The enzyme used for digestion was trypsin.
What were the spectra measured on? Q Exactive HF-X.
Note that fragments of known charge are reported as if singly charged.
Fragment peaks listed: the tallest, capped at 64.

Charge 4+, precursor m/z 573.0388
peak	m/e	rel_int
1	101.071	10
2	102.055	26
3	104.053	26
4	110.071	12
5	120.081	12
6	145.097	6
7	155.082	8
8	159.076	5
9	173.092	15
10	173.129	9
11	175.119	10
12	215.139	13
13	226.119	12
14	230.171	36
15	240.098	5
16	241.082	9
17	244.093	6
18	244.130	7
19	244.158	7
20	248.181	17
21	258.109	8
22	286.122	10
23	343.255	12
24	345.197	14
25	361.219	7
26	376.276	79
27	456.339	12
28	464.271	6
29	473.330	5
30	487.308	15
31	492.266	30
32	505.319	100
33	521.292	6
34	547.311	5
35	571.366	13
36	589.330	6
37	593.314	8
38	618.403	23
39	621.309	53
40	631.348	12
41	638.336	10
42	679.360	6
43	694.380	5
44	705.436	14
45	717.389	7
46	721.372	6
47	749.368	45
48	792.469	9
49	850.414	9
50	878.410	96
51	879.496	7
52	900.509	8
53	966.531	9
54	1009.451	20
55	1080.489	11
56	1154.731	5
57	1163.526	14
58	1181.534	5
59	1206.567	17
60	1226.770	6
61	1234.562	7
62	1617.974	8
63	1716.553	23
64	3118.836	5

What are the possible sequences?
#1 [TMT6plex]-DFEQEMATAASSSSLEK[TMT6plex] | very strong, 99%

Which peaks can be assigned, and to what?
101.071 immonium Q
102.055 immonium E
104.053 immonium M
120.081 immonium F
145.097 internal AT-CO
155.082 internal AT-H2O
159.076 internal AS
173.092 internal AT
226.119 internal ATA-H2O
230.171 whole tag
240.098 internal EQ-H2O
244.130 internal ATA
244.158 y2-H2O++
258.109 internal EQ
345.197 b1
376.276 y1
464.271 a2
487.308 y2-H2O
492.266 b2
505.319 y2
593.314 a3
618.403 y3
621.309 b3
705.436 y4
721.372 a4
749.368 b4
792.469 y5
850.414 a5
878.410 b5
879.496 y6
966.531 y7
1009.451 b6
1080.489 b7
1163.526 b8-H2O
1181.534 b8
1234.562 b9-H2O

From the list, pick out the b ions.
b1, b2, b3, b4, b5, b6, b7 and b8.

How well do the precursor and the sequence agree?
theoretical_mz=573.0385; error=+0.6 ppm.

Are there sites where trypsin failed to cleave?
None present.